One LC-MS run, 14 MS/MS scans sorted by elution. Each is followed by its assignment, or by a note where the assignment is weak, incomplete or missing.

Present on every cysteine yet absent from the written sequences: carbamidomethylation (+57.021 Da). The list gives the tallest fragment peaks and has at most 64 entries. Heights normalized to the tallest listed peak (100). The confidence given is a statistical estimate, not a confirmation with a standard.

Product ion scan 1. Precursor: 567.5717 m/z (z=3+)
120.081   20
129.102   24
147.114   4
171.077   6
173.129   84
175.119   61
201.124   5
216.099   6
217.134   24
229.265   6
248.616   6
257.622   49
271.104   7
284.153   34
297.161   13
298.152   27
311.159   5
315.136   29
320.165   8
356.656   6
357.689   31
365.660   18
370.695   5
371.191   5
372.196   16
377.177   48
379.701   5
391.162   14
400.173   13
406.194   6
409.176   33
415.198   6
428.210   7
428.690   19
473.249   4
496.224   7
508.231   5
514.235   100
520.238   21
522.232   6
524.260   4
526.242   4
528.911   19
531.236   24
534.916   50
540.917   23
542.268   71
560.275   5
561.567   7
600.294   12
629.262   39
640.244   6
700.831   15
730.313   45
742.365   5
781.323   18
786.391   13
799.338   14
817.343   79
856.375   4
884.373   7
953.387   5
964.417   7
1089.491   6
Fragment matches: {"175.119": "y1", "377.177": "y3", "514.235": "y4", "257.622": "y4²⁺", "629.262": "y5", "315.136": "y5²⁺", "730.313": "y6", "365.660": "y6²⁺", "817.343": "y7", "409.176": "y7²⁺", "964.417": "y8", "531.236": "y9²⁺", "216.099": "b2", "372.196": "b3", "473.249": "b4", "640.244": "b5", "884.373": "b7", "496.224": "y4-H2O", "248.616": "y4-H2O²⁺", "356.656": "y6-H2O²⁺", "799.338": "y7-H2O", "400.173": "y7-H2O²⁺", "522.232": "y9-H2O²⁺", "542.268": "b5-H3PO4", "320.165": "b6-H3PO4²⁺", "786.391": "b7-H3PO4", "953.387": "b8-H2O", "1089.491": "b10-H3PO4", "856.375": "a7", "534.916": "prec-H3PO4³⁺", "561.567": "prec-H2O³⁺", "120.081": "immonium F"}
Proposed peptides:
1. SQRTS(ph)PFSTDHSDR	0.95
Formula: C65H102N23O29P; Calculated monoisotopic mass: 1699.6951 Da; Precursor mass error: -1.1 ppm; Explained intensity: 63%; Bond coverage: 11 of 13; Residues whose order the peaks leave open: S1-Q2, S12-D13

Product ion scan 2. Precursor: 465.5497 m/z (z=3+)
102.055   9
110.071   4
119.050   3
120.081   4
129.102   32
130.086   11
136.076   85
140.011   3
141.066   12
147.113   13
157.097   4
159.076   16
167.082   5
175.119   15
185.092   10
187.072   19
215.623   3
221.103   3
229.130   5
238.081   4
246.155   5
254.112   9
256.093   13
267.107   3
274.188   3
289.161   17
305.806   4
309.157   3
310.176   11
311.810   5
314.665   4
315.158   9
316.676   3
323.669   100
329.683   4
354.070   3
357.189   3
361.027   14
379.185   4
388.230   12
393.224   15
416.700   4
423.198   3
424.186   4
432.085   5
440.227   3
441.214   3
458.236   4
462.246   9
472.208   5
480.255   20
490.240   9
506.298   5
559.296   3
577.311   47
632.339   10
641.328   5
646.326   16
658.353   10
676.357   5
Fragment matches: {"147.113": "y1", "310.176": "y2", "506.298": "y4", "357.189": "b3", "458.236": "b4", "129.102": "y1-H2O", "130.086": "y1-NH3", "440.227": "b4-H2O", "441.214": "b4-NH3", "136.076": "immonium Y"}
Proposed peptides:
1. KNNTYTS(ph)PVYK	0.70
2. KNNTYT(ph)SPVYK	0.20
3. KNNTY(ph)TSPVYK	0.10

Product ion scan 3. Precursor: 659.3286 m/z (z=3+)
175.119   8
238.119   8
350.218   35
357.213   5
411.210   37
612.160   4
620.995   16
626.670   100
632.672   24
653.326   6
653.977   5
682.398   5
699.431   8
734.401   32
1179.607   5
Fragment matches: {"175.119": "y1", "699.431": "y6", "350.218": "y6²⁺", "734.401": "y14²⁺", "682.398": "y6-NH3", "411.210": "b4-H3PO4", "626.670": "prec-H3PO4³⁺", "653.326": "prec-H2O³⁺"}
Proposed peptides:
1. RGQS(ph)PISSPASEPSAIRR	0.60

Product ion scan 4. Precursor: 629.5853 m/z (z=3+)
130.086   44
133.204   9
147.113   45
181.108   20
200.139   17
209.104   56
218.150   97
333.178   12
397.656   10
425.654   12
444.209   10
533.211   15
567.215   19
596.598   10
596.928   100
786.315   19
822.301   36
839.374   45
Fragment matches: {"147.113": "y1", "218.150": "y2", "333.178": "y3", "839.374": "y7", "209.104": "b2", "567.215": "b6", "130.086": "y1-NH3", "200.139": "y2-H2O", "444.209": "y4-H2O", "822.301": "b9-H3PO4", "533.211": "b11-H3PO4²⁺", "786.315": "b15-H3PO4²⁺", "181.108": "a2", "596.928": "prec-H3PO4³⁺"}
Proposed peptides:
1. HADDGADS(ph)AKDYVEDAK	0.99
Formula: C74H112N21O35P; Calculated monoisotopic mass: 1885.7367 Da; Precursor mass error: -1.4 ppm; Explained intensity: 93%; Bond coverage: 6 of 16; Residues whose order the peaks leave open: H1-A2, D3-A6, D7-K10, D11-E14

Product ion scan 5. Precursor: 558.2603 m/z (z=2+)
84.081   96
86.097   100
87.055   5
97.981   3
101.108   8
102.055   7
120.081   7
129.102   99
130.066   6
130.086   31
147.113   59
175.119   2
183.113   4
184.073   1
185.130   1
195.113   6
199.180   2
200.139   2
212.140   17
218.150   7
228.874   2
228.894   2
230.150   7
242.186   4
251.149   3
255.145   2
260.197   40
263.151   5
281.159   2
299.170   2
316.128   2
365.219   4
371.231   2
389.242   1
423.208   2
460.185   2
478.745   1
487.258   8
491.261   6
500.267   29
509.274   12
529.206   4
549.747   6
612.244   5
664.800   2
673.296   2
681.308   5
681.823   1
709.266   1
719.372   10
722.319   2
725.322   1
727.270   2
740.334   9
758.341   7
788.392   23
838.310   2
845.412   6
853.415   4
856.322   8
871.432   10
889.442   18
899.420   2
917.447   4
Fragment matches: {"147.113": "y1", "260.197": "y2", "389.242": "y3", "719.372": "y6", "230.150": "b2", "856.322": "b7", "129.102": "y1-H2O", "130.086": "y1-NH3", "242.186": "y2-H2O", "371.231": "y3-H2O", "788.392": "y7-H3PO4", "889.442": "y8-H3PO4", "212.140": "b2-H2O", "299.170": "b3-H3PO4", "709.266": "b6-H2O", "758.341": "b7-H3PO4", "838.310": "b7-H2O", "871.432": "b8-H3PO4", "101.108": "a1", "509.274": "prec-H3PO4²⁺", "549.747": "prec-NH3²⁺", "316.128": "internal-WE", "460.185": "internal-GSWE", "84.081": "immonium K-NH3", "86.097": "immonium L/I", "102.055": "immonium E"}
Proposed peptides:
1. KTS(ph)GSWEIK	0.95
Formula: C46H75N12O18P; Calculated monoisotopic mass: 1114.5060 Da; Precursor mass error: +0.1 ppm; Explained intensity: 78%; Bond coverage: 5 of 8; Residues whose order the peaks leave open: K1-T2, G4-W6

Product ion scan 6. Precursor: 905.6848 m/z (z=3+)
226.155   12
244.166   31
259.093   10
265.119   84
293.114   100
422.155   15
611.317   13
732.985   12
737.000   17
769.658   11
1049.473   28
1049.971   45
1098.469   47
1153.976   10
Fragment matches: {"244.166": "y2", "293.114": "b2", "422.155": "b3", "226.155": "y2-H2O", "1098.469": "y20-H3PO4²⁺", "265.119": "a2", "259.093": "internal-EE", "611.317": "internal-PEEVR"}
Proposed peptides:
1. YEEPEEVRPPS(ph)GSEADDES(ph)HAPK	0.30
2. YEEPEEVRPPSGS(ph)EADDES(ph)HAPK	0.30

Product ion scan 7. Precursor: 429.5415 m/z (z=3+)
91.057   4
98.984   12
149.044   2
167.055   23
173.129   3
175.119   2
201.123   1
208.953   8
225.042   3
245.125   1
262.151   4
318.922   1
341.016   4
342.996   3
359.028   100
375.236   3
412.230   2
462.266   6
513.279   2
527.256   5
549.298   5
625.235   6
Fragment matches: {"175.119": "y1", "262.151": "y2", "375.236": "y3", "462.266": "y4", "549.298": "y5", "625.235": "b5", "245.125": "y2-NH3", "412.230": "b4-H3PO4", "527.256": "b5-H3PO4"}
Proposed peptides:
1. S(ph)RSVDLSSISR	0.50
2. SRS(ph)VDLSSISR	0.45

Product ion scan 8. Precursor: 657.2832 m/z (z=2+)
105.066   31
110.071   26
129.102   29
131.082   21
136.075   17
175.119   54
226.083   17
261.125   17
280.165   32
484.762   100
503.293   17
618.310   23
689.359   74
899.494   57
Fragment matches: {"175.119": "y1", "503.293": "y4", "689.359": "y6", "899.494": "y8", "484.762": "y9-H3PO4²⁺"}
Proposed peptides:
1. SCS(ph)PIADSLQR	0.95
Formula: C49H85N16O22PS; Calculated monoisotopic mass: 1312.5483 Da; Precursor mass error: +2.7 ppm; Explained intensity: 59%; Bond coverage: 4 of 10; Residues whose order the peaks leave open: S1-S3, P4-I5, A6-D7, S8-Q10

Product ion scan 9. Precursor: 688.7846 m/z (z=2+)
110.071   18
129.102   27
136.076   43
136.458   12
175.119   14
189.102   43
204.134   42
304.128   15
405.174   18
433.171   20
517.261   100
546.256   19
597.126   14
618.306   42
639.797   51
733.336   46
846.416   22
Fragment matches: {"204.134": "y2", "517.261": "y5", "618.306": "y6", "733.336": "y7", "846.416": "y8", "129.102": "y1-H2O", "304.128": "b3-H3PO4", "433.171": "b4-H3PO4", "546.256": "b5-H3PO4", "639.797": "prec-H3PO4²⁺"}
Proposed peptides:
1. SFS(ph)ELDTPSEGK	0.60
2. S(ph)FSELDTPSEGK	0.40

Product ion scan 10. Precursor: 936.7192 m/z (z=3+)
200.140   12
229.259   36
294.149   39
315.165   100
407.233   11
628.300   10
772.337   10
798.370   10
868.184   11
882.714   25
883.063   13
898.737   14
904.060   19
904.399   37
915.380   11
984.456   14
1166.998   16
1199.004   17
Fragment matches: {"294.149": "y2", "407.233": "y3", "798.370": "y6", "200.140": "b2", "315.165": "b3", "628.300": "b6", "984.456": "b10", "904.060": "prec-H3PO4³⁺", "904.399": "prec-H3PO4³⁺ isotope"}
Proposed peptides:
1. KADPTDEAGVEGAKS(ph)DDEDDEFLM(ox)K	0.90
Formula: C112H175N28O52PS; Calculated monoisotopic mass: 2807.1368 Da; Precursor mass error: -0.4 ppm; Explained intensity: 62%; Bond coverage: 7 of 24; Residues whose order the peaks leave open: K1-A2, P4-D6, E7-V10, E11-D19, D20-F22, M24-K25

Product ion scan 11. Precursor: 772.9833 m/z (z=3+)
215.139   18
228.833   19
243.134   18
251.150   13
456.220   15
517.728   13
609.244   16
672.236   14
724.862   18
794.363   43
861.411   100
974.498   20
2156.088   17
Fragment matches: {"861.411": "y7", "974.498": "y8", "672.236": "b10²⁺", "456.220": "b4-H3PO4", "251.150": "internal-IH"}
Proposed peptides:
1. SERT(ph)PCS(ph)DIHIPYNNPEK	0.45
2. S(ph)ERTPCS(ph)DIHIPYNNPEK	0.10

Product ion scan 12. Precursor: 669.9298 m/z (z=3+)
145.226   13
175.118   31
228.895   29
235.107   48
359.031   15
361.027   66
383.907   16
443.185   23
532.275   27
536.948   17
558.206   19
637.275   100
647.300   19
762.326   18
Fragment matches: {"175.118": "y1", "532.275": "y4", "647.300": "y5", "762.326": "y6", "443.185": "b6²⁺", "558.206": "b8²⁺", "637.275": "prec-H3PO4³⁺"}
Proposed peptides:
1. RRS(ph)EFEDDMDDELDR	0.90
Formula: C76H119N24O36PS; Calculated monoisotopic mass: 2006.7677 Da; Precursor mass error: -0.1 ppm; Explained intensity: 54%; Bond coverage: 6 of 14; Residues whose order the peaks leave open: R1-E6, E12-D14

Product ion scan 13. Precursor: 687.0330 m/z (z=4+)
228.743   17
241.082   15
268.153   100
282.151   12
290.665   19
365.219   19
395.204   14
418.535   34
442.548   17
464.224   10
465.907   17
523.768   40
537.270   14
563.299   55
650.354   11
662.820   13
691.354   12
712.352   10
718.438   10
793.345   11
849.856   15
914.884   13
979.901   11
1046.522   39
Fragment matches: {"365.219": "y3", "537.270": "y5", "650.354": "y6", "849.856": "y15²⁺", "395.204": "b4", "464.224": "b5-H3PO4", "563.299": "b6-H3PO4", "282.151": "b6-H3PO4²⁺", "691.354": "b7-H3PO4"}
Proposed peptides:
1. HSVAS(ph)VQEEDDDDDEKSELGDFAK	0.80
2. HS(ph)VASVQEEDDDDDEKSELGDFAK	0.10

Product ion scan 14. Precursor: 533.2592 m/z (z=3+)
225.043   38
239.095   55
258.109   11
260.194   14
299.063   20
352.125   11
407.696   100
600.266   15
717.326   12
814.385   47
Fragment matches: {"717.326": "y5", "814.385": "y6", "407.696": "y6²⁺", "600.266": "b5", "258.109": "internal-EQ"}
Proposed peptides:
1. VNEQELAPY(ph)LVSR	0.75
2. VNEQELAPYLVS(ph)R	0.15

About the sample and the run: Taxonomy: Caenorhabditis elegans. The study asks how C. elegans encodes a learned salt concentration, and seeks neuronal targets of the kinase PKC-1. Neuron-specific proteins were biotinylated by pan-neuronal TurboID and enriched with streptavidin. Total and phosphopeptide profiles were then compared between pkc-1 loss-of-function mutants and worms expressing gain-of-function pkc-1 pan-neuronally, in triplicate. The protease here was trypsin. Spectra from Q Exactive HF, fragmentation method HCD.